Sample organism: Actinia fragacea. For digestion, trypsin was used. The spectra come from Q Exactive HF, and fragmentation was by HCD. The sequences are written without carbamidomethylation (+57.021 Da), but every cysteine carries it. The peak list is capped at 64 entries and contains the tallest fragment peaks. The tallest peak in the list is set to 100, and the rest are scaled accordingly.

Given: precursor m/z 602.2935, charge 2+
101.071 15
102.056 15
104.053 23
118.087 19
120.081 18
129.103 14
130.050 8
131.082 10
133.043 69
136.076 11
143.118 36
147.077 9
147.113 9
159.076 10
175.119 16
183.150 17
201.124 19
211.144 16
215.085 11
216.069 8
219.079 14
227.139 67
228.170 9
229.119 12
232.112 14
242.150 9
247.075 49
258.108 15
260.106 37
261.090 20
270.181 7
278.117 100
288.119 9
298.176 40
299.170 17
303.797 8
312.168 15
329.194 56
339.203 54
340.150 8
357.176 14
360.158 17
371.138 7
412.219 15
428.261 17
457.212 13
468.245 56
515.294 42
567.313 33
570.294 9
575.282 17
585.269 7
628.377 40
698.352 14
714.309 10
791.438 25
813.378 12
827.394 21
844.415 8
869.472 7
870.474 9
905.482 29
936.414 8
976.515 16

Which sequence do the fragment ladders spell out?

For precursor m/z 602.2935 and charge 2+: neutral mass 1202.572 Da.

The y ladder begins at 19.018 (water plus a proton) and is read from the C-terminus:
y1 118.087: +99.069 = V
y2 278.117: +160.030 = C(+57.02)
y(n) 844.415: +566.298 = an open gap
Delta mass, final y ion to intact peptide (MH+): 359.16 = an open gap

b series, N-terminal end first, starting from the mass of a proton (1.007):
b2 247.075: +246.068 = a gap that could be D + M
b3 360.158: +113.083 = L/I
b4 457.212: +97.054 = P
b5 570.294: +113.082 = L/I
b6 698.352: +128.058 = Q
b7 827.394: +129.042 = E
Taking water and the last b ion from MH+ leaves 358.18 = an open gap

Joining the ladders at b 827.394 and y 278.117: 99.08 = V

These singly charged ions give only part of the sequence: [246.068]LPLQEVCV. Any L could be I.

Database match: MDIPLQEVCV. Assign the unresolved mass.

246.068 Da is MD, whose residues add up to 246.067.
The whole peptide comes to 1202.568 Da, against 1202.572 measured.

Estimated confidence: 0.99
Marked peaks: y1 118.09 | y2 278.12 | y7 844.42 | b2 247.08 | b3 360.16 | b4 457.21 | b5 570.29 | b6 698.35 | b7 827.39 | y2-H2O 260.11 | a2 219.08 | PLQ internal 339.20 | QEV internal 357.18 | PLQE internal 468.25 | PLQEV internal 567.31 | imm Q 101.07 | imm E 102.06 | imm M 104.05 | imm C(cam) 133.04